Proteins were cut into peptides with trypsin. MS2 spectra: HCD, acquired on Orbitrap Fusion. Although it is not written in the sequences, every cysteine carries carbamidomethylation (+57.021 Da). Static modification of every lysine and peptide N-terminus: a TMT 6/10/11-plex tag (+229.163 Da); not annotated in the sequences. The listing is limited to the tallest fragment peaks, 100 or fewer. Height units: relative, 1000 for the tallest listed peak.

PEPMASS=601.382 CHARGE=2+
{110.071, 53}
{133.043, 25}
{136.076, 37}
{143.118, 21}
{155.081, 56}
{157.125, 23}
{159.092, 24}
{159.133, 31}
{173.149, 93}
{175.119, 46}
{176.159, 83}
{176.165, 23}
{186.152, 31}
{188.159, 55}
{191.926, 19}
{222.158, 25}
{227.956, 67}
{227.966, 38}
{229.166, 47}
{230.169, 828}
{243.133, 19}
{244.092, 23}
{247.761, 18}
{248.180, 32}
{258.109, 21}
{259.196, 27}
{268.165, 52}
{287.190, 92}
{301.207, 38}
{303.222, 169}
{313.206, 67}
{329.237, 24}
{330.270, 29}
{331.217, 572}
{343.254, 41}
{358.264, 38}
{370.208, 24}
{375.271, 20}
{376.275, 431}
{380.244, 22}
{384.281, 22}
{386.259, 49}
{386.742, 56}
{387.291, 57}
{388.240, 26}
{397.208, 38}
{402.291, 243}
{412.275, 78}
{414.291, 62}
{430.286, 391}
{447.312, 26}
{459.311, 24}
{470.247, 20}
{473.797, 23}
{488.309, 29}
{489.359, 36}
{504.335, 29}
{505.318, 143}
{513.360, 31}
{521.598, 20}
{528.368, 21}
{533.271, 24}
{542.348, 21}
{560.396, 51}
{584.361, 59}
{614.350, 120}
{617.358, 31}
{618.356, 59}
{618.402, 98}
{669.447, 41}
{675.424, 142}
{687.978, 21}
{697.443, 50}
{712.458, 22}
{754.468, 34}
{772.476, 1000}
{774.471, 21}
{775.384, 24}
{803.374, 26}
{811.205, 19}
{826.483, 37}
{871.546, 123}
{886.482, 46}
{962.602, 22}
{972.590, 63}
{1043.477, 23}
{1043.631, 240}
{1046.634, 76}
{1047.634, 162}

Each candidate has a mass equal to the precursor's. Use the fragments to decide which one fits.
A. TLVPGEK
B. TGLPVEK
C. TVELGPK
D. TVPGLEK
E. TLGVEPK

Choose D, TVPGLEK. How many b and y ions match? 6 for A, 7 for B, 7 for C, 12 for D and 4 for E.

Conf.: 99%
Ions assigned: y1 at 376.275, y2 at 505.318, y3 at 618.402, y4 at 675.424, y5 at 772.476, y5 2+ at 386.742, y6 at 871.546, b1 at 331.217, b2 at 430.286, b4 at 584.361, b5 at 697.443, b6 at 826.483, y1-H2O at 358.264, y5-H2O at 754.468, b2-H2O at 412.275, a1 at 303.222, a2 at 402.291, a5 at 669.447, int(PG) at 155.081, int(LE) at 243.133, int(PGL) at 268.165, int(PGLE) at 397.208, whole tag at 230.169